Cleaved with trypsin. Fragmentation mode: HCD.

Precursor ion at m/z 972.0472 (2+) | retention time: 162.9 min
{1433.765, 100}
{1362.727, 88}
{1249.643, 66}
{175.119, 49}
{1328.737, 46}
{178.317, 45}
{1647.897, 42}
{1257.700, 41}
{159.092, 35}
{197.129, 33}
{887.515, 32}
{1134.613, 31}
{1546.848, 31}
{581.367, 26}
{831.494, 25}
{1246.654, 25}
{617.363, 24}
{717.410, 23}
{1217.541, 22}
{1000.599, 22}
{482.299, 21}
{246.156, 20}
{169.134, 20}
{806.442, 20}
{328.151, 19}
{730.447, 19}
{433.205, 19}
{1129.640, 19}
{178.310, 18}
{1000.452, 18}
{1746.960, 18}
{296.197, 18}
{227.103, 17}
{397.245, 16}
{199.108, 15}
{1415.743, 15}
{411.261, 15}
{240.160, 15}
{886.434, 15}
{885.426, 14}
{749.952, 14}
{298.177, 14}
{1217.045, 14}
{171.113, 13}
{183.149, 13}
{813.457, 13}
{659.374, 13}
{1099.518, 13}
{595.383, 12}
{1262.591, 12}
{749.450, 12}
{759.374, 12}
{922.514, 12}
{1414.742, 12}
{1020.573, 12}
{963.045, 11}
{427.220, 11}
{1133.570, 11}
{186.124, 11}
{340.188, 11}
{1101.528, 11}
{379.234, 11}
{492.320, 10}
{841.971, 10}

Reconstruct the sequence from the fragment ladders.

Charge 2+ and m/z 972.0472 put the neutral mass of the precursor at 1942.080 Da.

y ladder as read from the C-terminus, with water plus a proton (19.018) as the base:
y1 175.119: +156.101 = R
y3 433.205: +258.086 = possibly E + E
y5 659.374: +226.169 = possibly L/I + L/I
y6 806.442: +147.068 = F
y8 1020.573: +214.131 = a gap consistent with L/I + T
y9 1134.613: +114.040 = N
y10 1249.643: +115.030 = possibly D
y11 1362.727: +113.084 = L/I
y12 1433.765: +71.038 = A
y13 1546.848: +113.083 = L/I
y14 1647.897: +101.049 = T
y15 1746.960: +99.063 = V
Between the last y ion and the whole peptide (MH+): 196.13 = a gap consistent with P + V

The b-ion series, read from the N-terminus, with a start of 1.007 (one proton):
b2 197.129: +196.122 = a gap consistent with P + V
b3 296.197: +99.068 = V
b4 397.245: +101.048 = T
b6 581.367: +184.122 = a gap consistent with A + L/I

Combined: <gap 196.122>VTLAL<gap 115.030>N<gap 214.131>F<gap 226.169><gap 258.086>R. These steps give only the mass of each gap. L stands for leucine or isoleucine, which have the same mass.

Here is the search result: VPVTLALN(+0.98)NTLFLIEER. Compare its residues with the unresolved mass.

196.122 Da is VP, whose residues add up to 196.121.
115.030 Da is N(+0.98), whose residues add up to 115.027.
214.131 Da is TL, whose residues add up to 214.132.
226.169 Da is LI, whose residues add up to 226.168.
258.086 Da is EE, whose residues add up to 258.085.
Peptide mass: 1942.078 Da (calculated).

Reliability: probable
Assigned peaks: a2 at 169.134 | y1 at 175.119 | b2 at 197.129 | b3 at 296.197 | PVT internal at 298.177 | b4-H2O at 379.234 | b4 at 397.245 | PVTL internal at 411.261 | y3 at 433.205 | PVTLA internal at 482.299 | b5-H2O at 492.320 | b6 at 581.367 | PVTLAL internal at 595.383 | y5 at 659.374 | y6 at 806.442 | y16++ at 922.514 | p-H2O++ at 963.045 | y8 at 1020.573 | y9 at 1134.613 | y10 at 1249.643 | y11 at 1362.727 | y12-H2O at 1415.743 | y12 at 1433.765 | y13 at 1546.848 | y14 at 1647.897 | y15 at 1746.960